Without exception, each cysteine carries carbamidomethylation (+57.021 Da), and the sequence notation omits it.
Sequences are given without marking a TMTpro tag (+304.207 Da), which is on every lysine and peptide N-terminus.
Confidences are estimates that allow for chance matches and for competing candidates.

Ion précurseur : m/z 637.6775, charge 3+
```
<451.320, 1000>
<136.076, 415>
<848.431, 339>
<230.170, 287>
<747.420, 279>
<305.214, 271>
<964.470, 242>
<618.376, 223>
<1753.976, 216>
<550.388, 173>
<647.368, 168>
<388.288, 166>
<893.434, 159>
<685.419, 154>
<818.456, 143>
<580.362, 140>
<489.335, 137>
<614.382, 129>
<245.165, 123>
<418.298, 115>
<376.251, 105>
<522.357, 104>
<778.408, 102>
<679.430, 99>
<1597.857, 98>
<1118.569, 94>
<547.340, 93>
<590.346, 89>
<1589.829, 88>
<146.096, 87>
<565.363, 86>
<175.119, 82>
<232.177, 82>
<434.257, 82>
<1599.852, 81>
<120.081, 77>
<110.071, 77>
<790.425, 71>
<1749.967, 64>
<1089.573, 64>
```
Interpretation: IGDGMN[Deamidated]AYVAYK, probability 99%
Molecular formula: C74[13C]14H137N15[15N]4O25S | Precursor mass error: +0.1 ppm | Bond coverage: 9 of 11 | Protein: Sorting nexin-1 (Snx1, Q9WV80) | Position in protein: 155-166
Annotated peaks: 136.076 imm Y | 305.214 tag ion | 418.298 b1 | 451.320 y1 | 590.346 b3 | 614.382 y2 | 647.368 b4 | 685.419 y3 | 778.408 b5 | 893.434 b6 | 964.470 b7

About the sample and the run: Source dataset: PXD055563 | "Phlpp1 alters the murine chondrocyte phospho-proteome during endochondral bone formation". The origin of the sample is Mus musculus. The sample: material: chondrocytes; extract: total protein (unenriched); fraction: 04. Proteolysis was carried out with trypsin. The mass spectrometer was Orbitrap Fusion Lumos.